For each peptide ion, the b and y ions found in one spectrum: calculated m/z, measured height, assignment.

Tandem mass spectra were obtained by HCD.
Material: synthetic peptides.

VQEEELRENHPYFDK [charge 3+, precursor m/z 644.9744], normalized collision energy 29
147.113 : 13 = y1
228.134 : 22 = b2
262.140 : 5 = y2
335.166 : 3 = y5(2+)
357.177 : 3 = b3
409.208 : 8 = y3
572.271 : 4 = y4
603.289 : 3 = y9(2+)
632.799 : 5 = b10(2+)
659.831 : 9 = y10(2+)
669.324 : 27 = y5
724.352 : 5 = y11(2+)
788.873 : 21 = y12(2+)
806.383 : 2 = y6
853.394 : 100 = y13(2+)
893.905 : 7 = b14(2+)
917.424 : 28 = y14(2+)
1127.533 : 2 = b9
1264.592 : 3 = b10

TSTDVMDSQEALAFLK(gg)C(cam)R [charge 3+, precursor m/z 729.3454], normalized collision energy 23
175.119 : 4 = y1
189.087 : 26 = b2
290.135 : 2 = b3
335.150 : 15 = y2
345.689 : 3 = y4(2+)
405.162 : 17 = b4
419.224 : 10 = y5(2+)
454.742 : 11 = y6(2+)
504.230 : 22 = b5
511.284 : 5 = y7(2+)
546.803 : 4 = y8(2+)
577.287 : 34 = y3
611.324 : 2 = y9(2+)
635.271 : 7 = b6
690.372 : 29 = y4
718.869 : 13 = y11(2+)
750.297 : 4 = b7
776.383 : 32 = y12(2+)
837.440 : 44 = y5
841.903 : 100 = y13(2+)
891.437 : 27 = y14(2+)
908.477 : 45 = y6
948.951 : 34 = y15(2+)
965.388 : 2 = b9
999.475 : 59 = y16(2+)
1021.561 : 14 = y7
1042.991 : 8 = y17(2+)
1092.598 : 8 = y8
1094.431 : 5 = b10
1165.468 : 10 = b11
1221.641 : 6 = y9
1278.552 : 3 = b12
1349.589 : 4 = b13
1496.657 : 1 = b14

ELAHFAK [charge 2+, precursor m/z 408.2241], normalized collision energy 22
147.113 : 46 = y1
218.150 : 25 = y2
243.134 : 31 = b2
251.642 : 15 = y4(2+)
287.161 : 25 = y5(2+)
343.703 : 24 = y6(2+)
365.218 : 61 = y3
451.230 : 3 = b4
502.277 : 39 = y4
573.314 : 100 = y5
598.298 : 4 = b5
669.336 : 27 = b6
686.398 : 9 = y6

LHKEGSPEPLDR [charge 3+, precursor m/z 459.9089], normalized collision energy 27
175.119 : 8 = y1
250.645 : 36 = y4(2+)
251.150 : 19 = b2
290.146 : 2 = y2
326.674 : 3 = b6(2+)
363.693 : 18 = y6(2+)
375.201 : 10 = b7(2+)
379.245 : 1 = b3
403.230 : 6 = y3
407.209 : 1 = y7(2+)
439.722 : 27 = b8(2+)
488.248 : 1 = b9(2+)
500.283 : 100 = y4
508.288 : 2 = b4
564.288 : 11 = y10(2+)
602.304 : 1 = b11(2+)
629.325 : 7 = y5
632.818 : 10 = y11(2+)
652.341 : 10 = b6
726.378 : 7 = y6
878.437 : 6 = b8
999.474 : 1 = y9

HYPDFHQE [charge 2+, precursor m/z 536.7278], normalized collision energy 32
148.060 : 1 = y1
276.119 : 9 = y2
301.130 : 100 = b2
386.667 : 2 = y6(2+)
399.172 : 7 = b6(2+)
413.178 : 28 = y3
463.201 : 5 = b7(2+)
468.198 : 2 = y7(2+)
513.209 : 7 = b4
560.246 : 21 = y4
660.278 : 18 = b5
675.273 : 4 = y5
772.326 : 61 = y6
797.337 : 10 = b6
935.389 : 14 = y7

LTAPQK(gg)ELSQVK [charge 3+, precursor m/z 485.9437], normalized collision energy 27
147.113 : 5 = y1
215.139 : 13 = b2
246.181 : 3 = y2
374.240 : 1 = y3
377.216 : 1 = b6(2+)
461.272 : 15 = y4
473.272 : 6 = y7(2+)
511.287 : 2 = b5
537.301 : 3 = y8(2+)
574.356 : 13 = y5
585.828 : 100 = y9(2+)
621.346 : 56 = y10(2+)
671.870 : 16 = y11(2+)
703.398 : 12 = y6
882.468 : 2 = b7
945.536 : 5 = y7
1073.595 : 2 = y8
1170.648 : 3 = y9